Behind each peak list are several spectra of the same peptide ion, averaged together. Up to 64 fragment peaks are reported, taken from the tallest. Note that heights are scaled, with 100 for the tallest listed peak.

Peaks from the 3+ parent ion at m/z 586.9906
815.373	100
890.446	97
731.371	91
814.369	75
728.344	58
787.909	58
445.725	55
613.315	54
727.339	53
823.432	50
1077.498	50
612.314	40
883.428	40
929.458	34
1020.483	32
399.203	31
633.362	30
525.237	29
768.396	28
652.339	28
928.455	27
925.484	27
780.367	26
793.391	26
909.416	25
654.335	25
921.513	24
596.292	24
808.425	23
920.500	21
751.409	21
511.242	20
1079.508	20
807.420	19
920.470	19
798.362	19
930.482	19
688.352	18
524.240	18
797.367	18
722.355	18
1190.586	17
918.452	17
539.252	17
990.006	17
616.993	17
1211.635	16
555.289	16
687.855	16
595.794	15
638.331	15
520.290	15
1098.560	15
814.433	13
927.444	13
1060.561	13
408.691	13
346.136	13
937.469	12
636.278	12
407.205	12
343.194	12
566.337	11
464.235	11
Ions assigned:
- 731.371: y13++
- 787.909: y14++
- 823.432: y15++
- 1077.498: y9+
- 612.314: b12-H2O++
- 883.428: y7+
- 1020.483: y8+
- 768.396: y6+
- 652.339: y11++
- 688.352: y12++ isotope
- 722.355: y13-H2O++
- 1190.586: y10+
- 539.252: y9++
- 687.855: y12++
- 595.794: y10++
- 814.433: y15-H2O++
- 1060.561: b11-H2O+
- 343.194: internal AISA
Assignment: IAISALLGHDSYLVMR
Est. probability: 0.99
Modified residues: none | Monoisotopic mass: 1757.9498 Da | Matched intensity: 31%

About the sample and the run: Biological source: Zea mays. Peptides were fragmented with CID.